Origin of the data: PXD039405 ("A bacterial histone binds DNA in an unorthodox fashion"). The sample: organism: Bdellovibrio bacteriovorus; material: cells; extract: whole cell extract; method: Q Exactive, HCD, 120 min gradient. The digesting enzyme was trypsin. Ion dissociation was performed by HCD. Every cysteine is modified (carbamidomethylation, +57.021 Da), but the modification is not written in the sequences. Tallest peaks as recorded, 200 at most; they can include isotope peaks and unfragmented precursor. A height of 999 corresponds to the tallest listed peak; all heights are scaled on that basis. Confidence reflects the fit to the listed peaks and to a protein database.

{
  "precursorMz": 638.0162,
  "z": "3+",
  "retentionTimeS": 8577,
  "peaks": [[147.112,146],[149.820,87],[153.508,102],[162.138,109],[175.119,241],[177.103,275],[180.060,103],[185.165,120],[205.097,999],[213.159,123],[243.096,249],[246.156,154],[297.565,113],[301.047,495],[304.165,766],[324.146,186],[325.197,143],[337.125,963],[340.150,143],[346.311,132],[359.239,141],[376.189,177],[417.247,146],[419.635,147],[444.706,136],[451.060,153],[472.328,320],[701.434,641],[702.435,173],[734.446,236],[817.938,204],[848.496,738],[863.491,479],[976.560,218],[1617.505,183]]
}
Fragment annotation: 175.119 y1 +R | 246.156 y2 +A | 359.239 y3 +I | 472.328 y4 +L | 701.434 y6 +TQ | 848.496 y7 +F | 976.560 y8 +Q | 205.097 b2 +GF | 304.165 b3 +V | 417.247 b4 +I | 177.103 a2 | 185.165 internal VI-CO | 213.159 internal VI | 376.189 internal LDF | 702.435 y6 isotope
Shortlist: {"GFVILDFGSQFTQLIAR": "99%"}
Mods: none
Formula: C90H138N22O24
Matched intensity: 54%
Bond coverage: 10 of 16
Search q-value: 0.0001
Protein's organism: Bdellovibrio bacteriovorus